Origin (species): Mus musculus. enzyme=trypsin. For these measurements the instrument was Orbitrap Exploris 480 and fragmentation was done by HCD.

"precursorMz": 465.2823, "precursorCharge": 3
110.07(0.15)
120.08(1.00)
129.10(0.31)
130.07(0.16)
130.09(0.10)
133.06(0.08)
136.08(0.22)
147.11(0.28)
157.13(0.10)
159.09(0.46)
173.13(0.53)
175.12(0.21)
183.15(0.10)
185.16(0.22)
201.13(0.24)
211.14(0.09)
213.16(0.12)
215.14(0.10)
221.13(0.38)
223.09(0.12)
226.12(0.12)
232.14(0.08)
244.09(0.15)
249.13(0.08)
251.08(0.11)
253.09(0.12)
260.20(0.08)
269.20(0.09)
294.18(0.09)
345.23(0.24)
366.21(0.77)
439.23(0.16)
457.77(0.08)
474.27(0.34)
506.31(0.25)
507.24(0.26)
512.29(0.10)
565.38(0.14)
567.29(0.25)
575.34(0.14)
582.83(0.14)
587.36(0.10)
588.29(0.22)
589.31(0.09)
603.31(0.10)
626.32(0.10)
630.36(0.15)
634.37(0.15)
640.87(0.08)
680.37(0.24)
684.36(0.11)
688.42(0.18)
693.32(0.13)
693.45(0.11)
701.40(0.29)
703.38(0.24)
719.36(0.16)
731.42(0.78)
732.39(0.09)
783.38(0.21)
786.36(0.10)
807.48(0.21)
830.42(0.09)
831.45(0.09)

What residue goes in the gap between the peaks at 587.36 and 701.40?
Observed difference: 114.04. Matching residue: asparagine (N). Residue mass: 114.04.

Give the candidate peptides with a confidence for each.
1. LVRPVQNLELGR (confidence 0.99)

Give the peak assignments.
175.12 y1
185.16 a2
213.16 b2
232.14 y2
294.18 y5^2
345.23 y3
474.27 y4
565.38 b5
582.83 y10-NH3^2
587.36 y5
640.87 y11^2
684.36 y6-NH3
693.45 b6
701.40 y6
807.48 b7

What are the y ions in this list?
y1, y2, y3, y4, y5, y6 and y11.

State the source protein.
DNA-directed RNA polymerase I subunit RPA2 (Polr1b, P70700), residues 619 to 630.

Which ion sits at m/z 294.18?
The ion observed at m/z 294.18 is y5^2. It represents the last 5 residues (LELGR), charge 2+.

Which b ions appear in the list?
b2, b5, b6 and b7.